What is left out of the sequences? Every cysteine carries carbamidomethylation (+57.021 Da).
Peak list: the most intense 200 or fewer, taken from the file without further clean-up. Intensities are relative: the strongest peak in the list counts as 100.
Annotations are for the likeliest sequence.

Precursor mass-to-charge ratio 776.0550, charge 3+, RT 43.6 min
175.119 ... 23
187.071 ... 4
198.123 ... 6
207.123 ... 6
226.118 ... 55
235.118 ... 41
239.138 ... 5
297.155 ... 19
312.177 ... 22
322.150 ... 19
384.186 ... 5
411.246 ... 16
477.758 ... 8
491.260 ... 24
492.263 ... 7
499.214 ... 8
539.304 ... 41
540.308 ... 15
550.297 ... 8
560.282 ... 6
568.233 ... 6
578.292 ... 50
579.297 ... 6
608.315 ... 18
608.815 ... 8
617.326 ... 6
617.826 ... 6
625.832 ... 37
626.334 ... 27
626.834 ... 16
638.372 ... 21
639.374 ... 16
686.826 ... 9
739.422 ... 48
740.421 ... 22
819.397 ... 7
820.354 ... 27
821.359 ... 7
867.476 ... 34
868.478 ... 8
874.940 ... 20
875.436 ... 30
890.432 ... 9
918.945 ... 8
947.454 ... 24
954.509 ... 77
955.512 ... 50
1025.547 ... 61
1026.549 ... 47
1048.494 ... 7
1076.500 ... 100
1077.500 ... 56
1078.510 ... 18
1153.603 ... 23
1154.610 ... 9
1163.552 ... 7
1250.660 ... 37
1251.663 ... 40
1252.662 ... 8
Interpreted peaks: 175.119 y1, 312.177 y2, 411.246 y3, 539.304 y4, 638.372 y5, 739.422 y6, 867.476 y7, 954.509 y8, 477.758 y8++, 1025.547 y9, 1153.603 y10, 1250.660 y11, 625.832 y11++, 874.940 y17++, 491.260 b4, 578.292 b5, 819.397 b8, 890.432 b9, 947.454 b10, 1076.500 b11, 686.826 b14++, 239.138 b2-H2O, 560.282 b5-H2O, 550.297 a5, 187.071 int(GE), 198.123 int(PQ-CO), 207.123 int(PH-CO), 226.118 int(PQ), 235.118 int(PH), 297.155 int(PQA), 322.150 int(PHS), 384.186 int(PQAS), 499.214 int(PGSAGE), 492.263 b4 M+1, 540.308 y4 M+1, 579.297 b5 M+1, 626.334 y11++ M+1, 626.834 y11++ M+2, 639.374 y5 M+1, 740.421 y6 M+1, 868.478 y7 M+1, 875.436 y17++ M+1, 955.512 y8 M+1, 1026.549 y9 M+1, 1077.500 b11 M+1, 1078.510 b11 M+2, 1154.610 y10 M+1, 1251.663 y11 M+1, 1252.662 y11 M+2
Assignment: (+42.01)-TLPHSPGSAGEPQASQTVQVHR
Match confidence: 99%
Mods: acetylation on the N-terminus; Chemical formula: C98H156N32O34; Theoretical neutral mass: 2325.1462 Da; Mass error: -1.3 ppm; Matched intensity: 93%; Bonds covered: 16 of 21; Protein match: Myomesin-3 (Myom3, A2ABU4); Order not fixed by the main ion series: T1-H4, P6-S8

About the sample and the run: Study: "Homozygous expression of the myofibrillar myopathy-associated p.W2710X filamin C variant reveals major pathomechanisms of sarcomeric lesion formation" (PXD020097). The biological source of the sample is Mus musculus. The sample: material: soleus muscle fiber sarcoplasm, laser-microdissected; extract: tryptic digest. Proteins were proteolysed with trypsin. Tandem mass spectra were obtained on Q Exactive.